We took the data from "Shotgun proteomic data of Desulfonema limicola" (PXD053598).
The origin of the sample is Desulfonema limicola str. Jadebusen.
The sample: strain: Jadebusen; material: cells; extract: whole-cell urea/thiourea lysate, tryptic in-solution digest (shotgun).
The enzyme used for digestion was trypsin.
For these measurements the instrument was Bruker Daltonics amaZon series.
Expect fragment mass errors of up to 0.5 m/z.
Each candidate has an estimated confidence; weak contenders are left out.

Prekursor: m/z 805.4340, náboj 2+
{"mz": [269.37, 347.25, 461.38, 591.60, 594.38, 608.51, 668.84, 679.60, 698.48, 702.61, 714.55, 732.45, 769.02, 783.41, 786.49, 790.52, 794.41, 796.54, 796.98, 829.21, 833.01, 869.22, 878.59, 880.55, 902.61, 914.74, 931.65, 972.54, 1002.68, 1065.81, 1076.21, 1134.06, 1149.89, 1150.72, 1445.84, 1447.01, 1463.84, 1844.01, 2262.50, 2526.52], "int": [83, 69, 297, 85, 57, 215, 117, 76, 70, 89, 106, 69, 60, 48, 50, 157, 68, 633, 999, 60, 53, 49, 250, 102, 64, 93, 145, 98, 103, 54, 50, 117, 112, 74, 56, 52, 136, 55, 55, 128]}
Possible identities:
1. TIADFLAAQAFNTVK (prob. 99%)
Formula: C74H116N18O22
Monoisotopic mass: 1608.8512 Da
Matched intensity: 52%
Bond coverage: 7 of 14
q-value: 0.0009
Residues whose order the peaks leave open: T1-I2, A3-A7, A8-Q9, T13-V14
Peak labels: [(269.37, "b3-NH3"), (347.25, "y3"), (461.38, "y4"), (608.51, "y5"), (679.60, "y6"), (698.48, "y13²⁺"), (714.55, "b7-H2O"), (732.45, "b7"), (786.49, "b8-NH3"), (790.52, "y7-NH3"), (796.54, "parent-H2O²⁺"), (878.59, "y8"), (931.65, "b9"), (1002.68, "b10"), (1149.89, "b11"), (1150.72, "b11 M+1"), (1445.84, "b14-H2O"), (1447.01, "b14-H2O M+1"), (1463.84, "b14")]